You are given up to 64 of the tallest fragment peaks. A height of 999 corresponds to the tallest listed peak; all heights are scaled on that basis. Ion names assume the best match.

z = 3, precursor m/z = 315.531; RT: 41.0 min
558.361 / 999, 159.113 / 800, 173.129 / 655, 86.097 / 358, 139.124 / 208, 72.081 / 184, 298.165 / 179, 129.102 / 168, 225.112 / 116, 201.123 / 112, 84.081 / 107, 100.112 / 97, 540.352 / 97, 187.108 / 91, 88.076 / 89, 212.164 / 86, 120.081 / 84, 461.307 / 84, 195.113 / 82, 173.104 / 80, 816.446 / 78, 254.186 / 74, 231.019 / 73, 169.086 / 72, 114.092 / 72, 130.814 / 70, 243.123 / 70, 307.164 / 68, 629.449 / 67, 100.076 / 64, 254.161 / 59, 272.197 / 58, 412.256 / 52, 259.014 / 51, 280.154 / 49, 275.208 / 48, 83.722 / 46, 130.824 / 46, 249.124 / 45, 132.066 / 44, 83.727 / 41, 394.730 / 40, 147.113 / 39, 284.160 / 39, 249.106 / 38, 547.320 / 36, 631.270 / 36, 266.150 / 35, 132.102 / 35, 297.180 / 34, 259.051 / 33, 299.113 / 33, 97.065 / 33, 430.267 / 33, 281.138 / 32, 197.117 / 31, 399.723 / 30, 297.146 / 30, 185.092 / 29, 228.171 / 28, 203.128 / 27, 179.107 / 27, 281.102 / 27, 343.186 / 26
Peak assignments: {"72.081": "imm. V", "84.081": "imm. K-17", "86.097": "imm. L/I", "129.102": "y1-18", "147.113": "y1", "159.113": "a2", "173.129": "internal SL-28", "185.092": "internal PS", "187.108": "b2", "201.123": "internal SL", "228.171": "internal VK", "266.150": "internal PSV-18", "275.208": "y2", "284.160": "internal PSV", "412.256": "internal PSVK", "461.307": "y4", "540.352": "y5-18", "558.361": "y5"}
Leading candidate: SVSLPSVKK [very high]
Modified residues: none | Chemical formula: C42H77N11O13 | Share of listed intensity explained: 59% | From protein: E3 ubiquitin-protein ligase RNF19A (RNF19A, Q9NV58) | Organism: Homo sapiens | Residues the ladder does not order: S1-V2, S3-L4, S6-V7

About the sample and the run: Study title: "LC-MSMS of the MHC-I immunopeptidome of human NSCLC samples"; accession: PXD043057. Material from Homo sapiens was analysed. Sample conditions: material: lung tumor tissue; clinical group: non-small cell lung carcinoma; extract: MHC class I immunoprecipitation (W6/32), eluted peptides. Data were acquired on peptides that had not been treated with a protease. Spectra from orbitrap.